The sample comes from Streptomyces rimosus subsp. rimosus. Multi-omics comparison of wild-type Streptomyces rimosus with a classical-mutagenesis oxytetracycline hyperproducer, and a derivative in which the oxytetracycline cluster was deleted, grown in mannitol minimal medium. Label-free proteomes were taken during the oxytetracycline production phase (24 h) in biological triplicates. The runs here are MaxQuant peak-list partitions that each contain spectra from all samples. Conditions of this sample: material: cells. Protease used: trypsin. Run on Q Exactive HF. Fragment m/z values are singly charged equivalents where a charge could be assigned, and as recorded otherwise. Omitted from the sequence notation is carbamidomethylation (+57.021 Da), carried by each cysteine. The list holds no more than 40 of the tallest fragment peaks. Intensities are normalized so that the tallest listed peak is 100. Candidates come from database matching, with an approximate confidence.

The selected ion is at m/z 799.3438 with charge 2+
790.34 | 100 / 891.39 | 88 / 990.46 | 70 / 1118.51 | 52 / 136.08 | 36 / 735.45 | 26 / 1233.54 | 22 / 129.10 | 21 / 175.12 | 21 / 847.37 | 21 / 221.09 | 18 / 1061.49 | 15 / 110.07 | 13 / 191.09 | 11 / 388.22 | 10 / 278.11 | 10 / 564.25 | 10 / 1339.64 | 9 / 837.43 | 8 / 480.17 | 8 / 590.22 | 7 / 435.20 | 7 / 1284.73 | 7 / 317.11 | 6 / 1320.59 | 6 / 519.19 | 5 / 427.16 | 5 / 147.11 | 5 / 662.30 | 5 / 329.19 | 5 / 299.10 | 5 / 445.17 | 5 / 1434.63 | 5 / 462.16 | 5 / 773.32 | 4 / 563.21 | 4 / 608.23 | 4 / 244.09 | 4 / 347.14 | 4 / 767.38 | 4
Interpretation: YGGSDGAVTPEEMER, 99%
Modified residues: none
Formula: C65H100N18O27S
Precursor error: +0.3 ppm
Explained intensity: 75%
Cleavages seen: 12 of 14
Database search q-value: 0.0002
Measured neutral mass: 1596.673 Da
Order taken from the database: P10-E11, M13-E14
Ions assigned: Imm-Y (136.08); y1 (175.12); b2 (221.09); int DGA (244.09); b3 (278.11); int GGSD (317.11); b4-H2O (347.14); y3 (435.20); b5-H2O (462.16); b5 (480.17); b6-H2O (519.19); y4 (564.25); b7-H2O (590.22); b7 (608.23); y6 (790.34); y7 (891.39); y8 (990.46); y9 (1061.49); y10 (1118.51); y11 (1233.54); y12 (1320.59); y14 (1434.63)